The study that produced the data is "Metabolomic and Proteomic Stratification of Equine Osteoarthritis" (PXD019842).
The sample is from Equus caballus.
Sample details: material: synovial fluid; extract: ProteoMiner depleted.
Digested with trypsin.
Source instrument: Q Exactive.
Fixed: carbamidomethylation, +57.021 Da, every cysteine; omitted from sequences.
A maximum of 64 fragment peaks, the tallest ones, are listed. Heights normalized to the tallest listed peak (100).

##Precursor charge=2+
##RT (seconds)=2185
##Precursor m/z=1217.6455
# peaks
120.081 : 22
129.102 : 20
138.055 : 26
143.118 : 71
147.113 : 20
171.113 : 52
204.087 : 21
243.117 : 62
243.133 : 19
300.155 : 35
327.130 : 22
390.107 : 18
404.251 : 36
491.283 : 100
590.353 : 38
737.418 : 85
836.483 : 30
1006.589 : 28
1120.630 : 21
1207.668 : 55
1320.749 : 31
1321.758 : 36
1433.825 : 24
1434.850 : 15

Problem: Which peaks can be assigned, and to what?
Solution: [(147.113, "y1"), (404.251, "y4"), (491.283, "y5"), (590.353, "y6"), (737.418, "y7"), (836.483, "y8"), (1006.589, "y10"), (1120.630, "y11"), (1207.668, "y12"), (1320.749, "y13"), (1433.825, "y14"), (171.113, "b2"), (300.155, "b3"), (129.102, "y1-H2O"), (143.118, "a2"), (243.133, "internal-IE"), (120.081, "Imm-F"), (1321.758, "y13 M+1")]

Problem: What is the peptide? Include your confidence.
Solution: GIEAGSEDLEILSNGLVFVSSGLK
Confidence: confident

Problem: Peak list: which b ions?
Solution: b2 and b3.

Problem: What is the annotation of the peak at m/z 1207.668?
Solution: m/z 1207.668 is identified as y12, representing the last 12 residues (SNGLVFVSSGLK), charge 1+.